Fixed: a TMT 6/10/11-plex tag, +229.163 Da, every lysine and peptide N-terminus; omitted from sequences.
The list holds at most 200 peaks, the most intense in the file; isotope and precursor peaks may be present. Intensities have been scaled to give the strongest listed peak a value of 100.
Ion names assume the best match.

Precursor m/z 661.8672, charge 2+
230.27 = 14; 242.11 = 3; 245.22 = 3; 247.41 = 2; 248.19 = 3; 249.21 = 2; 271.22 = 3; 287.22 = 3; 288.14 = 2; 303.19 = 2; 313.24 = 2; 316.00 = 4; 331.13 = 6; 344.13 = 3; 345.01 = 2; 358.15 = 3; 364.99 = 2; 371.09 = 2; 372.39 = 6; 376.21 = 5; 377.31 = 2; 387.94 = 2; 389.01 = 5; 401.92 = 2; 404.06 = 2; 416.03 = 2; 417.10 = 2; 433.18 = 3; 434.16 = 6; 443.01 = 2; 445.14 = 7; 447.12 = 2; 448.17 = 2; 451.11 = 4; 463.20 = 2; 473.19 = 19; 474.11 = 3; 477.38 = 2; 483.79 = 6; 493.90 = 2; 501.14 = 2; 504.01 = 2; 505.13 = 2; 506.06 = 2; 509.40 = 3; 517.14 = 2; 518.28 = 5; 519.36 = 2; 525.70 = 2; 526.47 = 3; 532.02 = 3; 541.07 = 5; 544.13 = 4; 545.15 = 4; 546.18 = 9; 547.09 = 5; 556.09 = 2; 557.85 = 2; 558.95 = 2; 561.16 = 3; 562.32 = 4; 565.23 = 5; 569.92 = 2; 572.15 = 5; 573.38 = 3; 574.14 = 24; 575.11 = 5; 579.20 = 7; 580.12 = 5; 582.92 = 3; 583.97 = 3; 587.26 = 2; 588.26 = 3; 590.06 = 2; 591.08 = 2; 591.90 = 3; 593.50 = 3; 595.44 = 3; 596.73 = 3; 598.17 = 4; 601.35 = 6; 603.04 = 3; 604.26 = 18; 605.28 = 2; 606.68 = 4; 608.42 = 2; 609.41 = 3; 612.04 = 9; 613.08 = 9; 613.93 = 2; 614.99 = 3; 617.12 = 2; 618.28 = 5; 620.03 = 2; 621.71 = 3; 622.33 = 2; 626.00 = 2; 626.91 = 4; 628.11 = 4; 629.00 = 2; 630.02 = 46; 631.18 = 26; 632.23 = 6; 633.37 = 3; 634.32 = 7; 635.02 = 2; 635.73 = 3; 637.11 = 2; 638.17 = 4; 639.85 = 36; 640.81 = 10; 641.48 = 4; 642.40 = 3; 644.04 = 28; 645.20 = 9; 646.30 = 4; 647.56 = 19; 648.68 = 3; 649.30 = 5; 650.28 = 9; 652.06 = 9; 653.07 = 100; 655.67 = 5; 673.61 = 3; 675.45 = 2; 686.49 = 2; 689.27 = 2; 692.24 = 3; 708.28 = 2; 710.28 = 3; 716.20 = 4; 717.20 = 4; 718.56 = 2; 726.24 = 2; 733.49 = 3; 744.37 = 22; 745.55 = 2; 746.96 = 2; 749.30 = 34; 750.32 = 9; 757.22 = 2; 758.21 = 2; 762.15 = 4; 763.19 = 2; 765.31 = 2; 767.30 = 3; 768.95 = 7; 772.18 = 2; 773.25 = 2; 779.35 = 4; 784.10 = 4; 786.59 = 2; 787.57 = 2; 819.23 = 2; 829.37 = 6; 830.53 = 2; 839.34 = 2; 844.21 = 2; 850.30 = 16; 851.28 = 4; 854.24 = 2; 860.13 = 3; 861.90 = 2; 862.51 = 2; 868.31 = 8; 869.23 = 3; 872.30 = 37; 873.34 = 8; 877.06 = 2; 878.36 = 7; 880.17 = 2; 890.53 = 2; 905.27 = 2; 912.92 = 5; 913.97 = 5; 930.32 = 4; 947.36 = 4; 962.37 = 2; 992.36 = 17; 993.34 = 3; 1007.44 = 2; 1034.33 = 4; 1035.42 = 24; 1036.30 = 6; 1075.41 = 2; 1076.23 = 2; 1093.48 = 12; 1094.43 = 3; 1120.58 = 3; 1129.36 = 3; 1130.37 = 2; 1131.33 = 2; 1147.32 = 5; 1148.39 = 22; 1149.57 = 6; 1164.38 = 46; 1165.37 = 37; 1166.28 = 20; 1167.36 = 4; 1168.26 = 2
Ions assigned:
y3 451.11
y4 579.20
y5 692.24
y6 749.30
y7 878.36
y8 992.36
b1 331.13
b2 445.14
b3 574.14
b5 744.37
b6 872.30
b7 1035.42
b8 1148.39
b4-H2O 613.08
a2 417.10
a3 546.18
precursor-H2O++ 653.07
b3 isotope 575.11
b4-H2O isotope 613.93
b5 isotope 745.55
y6 isotope 750.32
b6 isotope 873.34
y8 isotope 993.34
b7 isotope 1036.30
b8 isotope 1149.57
Plausible peptides:
1. TNEGIQYLR: confident, 99%
Modified residues: only the fixed ones; Elemental formula: C55[13C]4H96N15[15N]O18; Calculated monoisotopic mass: 1321.7193 Da; Explained intensity: 31%; Bonds covered: 8 of 8; Taxon: Homo sapiens; Measured neutral mass: 1321.720 Da; Cleavage: one end was not made by the enzyme; Order taken from the database: none

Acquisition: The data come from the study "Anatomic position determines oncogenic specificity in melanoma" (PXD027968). The material is from Homo sapiens. Recorded for this sample: strain: WM3918; material: melanoma cells; genotype: CRKL overexpression; extract: anti-V5 immunoprecipitation; multiplexed groups: V5-tagged CRKL bait (6 replicates) and untagged CRKL control (5 replicates). Peptides were generated by digestion with trypsin. Instrument used: Orbitrap Fusion Lumos. Fragmentation used: CID. Low-resolution MS/MS; allow 0.5 m/z on fragment masses.